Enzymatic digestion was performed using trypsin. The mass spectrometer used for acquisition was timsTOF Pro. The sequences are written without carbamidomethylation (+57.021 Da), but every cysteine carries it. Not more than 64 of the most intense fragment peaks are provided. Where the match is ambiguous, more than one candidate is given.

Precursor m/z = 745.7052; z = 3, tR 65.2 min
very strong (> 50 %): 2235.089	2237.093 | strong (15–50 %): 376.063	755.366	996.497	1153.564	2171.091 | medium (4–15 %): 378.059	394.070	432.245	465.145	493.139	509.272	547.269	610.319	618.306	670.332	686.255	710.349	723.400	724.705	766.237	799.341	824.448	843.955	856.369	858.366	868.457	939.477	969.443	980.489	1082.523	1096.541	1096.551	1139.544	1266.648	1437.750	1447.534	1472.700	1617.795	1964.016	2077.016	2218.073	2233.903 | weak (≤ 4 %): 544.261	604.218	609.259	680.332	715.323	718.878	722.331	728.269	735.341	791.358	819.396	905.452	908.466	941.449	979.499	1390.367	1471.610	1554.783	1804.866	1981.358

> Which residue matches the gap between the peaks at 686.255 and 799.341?
The residue matching the gap of 113.086 is leucine or isoleucine (L/I), residue mass 113.084.

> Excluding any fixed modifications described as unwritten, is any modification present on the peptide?
Yes, it is modified: oxidation on M4.

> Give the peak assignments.
432.245: y(4), 547.269: y(5), 618.306: y(6), 755.366: y(7), 868.457: y(8), 1096.541: y(10), 1153.564: y(11), 1266.648: y(12), 718.878: y(14)++, 843.955: y(16)++, 2077.016: y(19), 686.255: b(6), 799.341: b(7), 856.369: b(8), 969.443: b(9), 1082.523: b(10), 1139.544: b(11), 1617.795: b(15), 735.341: b(7)-CH4SO, 941.449: a(9), 2235.089: prec

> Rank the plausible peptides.
SADM(ox)QHLGILGPMIHADIGDK (near certain)

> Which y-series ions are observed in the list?
y4, y5, y6, y7, y8, y10, y11, y12, y14, y16 and y19.

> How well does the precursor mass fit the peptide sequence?
Theoretical m/z = 745.7014, thus error = +5.1 ppm.